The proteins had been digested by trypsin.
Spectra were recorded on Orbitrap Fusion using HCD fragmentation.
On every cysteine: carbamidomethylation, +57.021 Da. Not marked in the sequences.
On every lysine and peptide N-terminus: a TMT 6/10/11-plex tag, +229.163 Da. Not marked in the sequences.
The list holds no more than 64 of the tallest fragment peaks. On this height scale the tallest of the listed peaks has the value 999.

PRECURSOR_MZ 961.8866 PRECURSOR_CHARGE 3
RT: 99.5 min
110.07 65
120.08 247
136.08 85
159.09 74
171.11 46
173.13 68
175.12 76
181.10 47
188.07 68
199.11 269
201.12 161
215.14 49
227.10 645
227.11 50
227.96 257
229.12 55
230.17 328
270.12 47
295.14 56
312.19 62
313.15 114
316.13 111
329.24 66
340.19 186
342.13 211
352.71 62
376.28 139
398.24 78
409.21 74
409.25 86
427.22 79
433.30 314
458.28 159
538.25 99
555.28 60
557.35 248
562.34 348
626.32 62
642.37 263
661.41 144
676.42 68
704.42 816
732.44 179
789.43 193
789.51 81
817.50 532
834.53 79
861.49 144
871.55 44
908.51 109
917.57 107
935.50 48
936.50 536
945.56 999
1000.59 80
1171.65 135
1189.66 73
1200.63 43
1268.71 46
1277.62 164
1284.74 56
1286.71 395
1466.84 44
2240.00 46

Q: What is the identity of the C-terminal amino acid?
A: K, that is, lysine.

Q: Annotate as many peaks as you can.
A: y1 (376.28), y2 (433.30), y3 (562.34), y4 (661.41), y5 (732.44), y6 (861.49), y9 (1189.66), y10 (1286.71), b1 (329.24), b2 (458.28), b3 (557.35), b4 (704.42), b5 (817.50), b6 (945.56), b8 (1171.65), b9 (1284.74), y10-H2O (1268.71), b11-H2O (1466.84), a4 (676.42), a5 (789.51), a6 (917.57), int AV (171.11), int IS-CO (173.13), int PT-H2O (181.10), int PT (199.11), int IS (201.12), int PE (227.10), int EV (229.12), int PTN-H2O (295.14), int LPT (312.19), int PTN (313.15), int PEI (340.19), int PTNLE (555.28), int PTNLEA (626.32), Imm-F (120.08), tag ion (230.17)

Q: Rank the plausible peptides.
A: VEVFIQPEIISLPTNLEAVEGK
Reliability: very high, 99%

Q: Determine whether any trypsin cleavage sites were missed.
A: No missed cleavages.

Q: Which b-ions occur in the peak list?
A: b1, b2, b3, b4, b5, b6, b8 and b9.

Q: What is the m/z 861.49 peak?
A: m/z 861.49 represents y6, namely the last 6 residues (EAVEGK), charge 1+.

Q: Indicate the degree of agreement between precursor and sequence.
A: The expected m/z is 961.8876, making the error -1.1 ppm.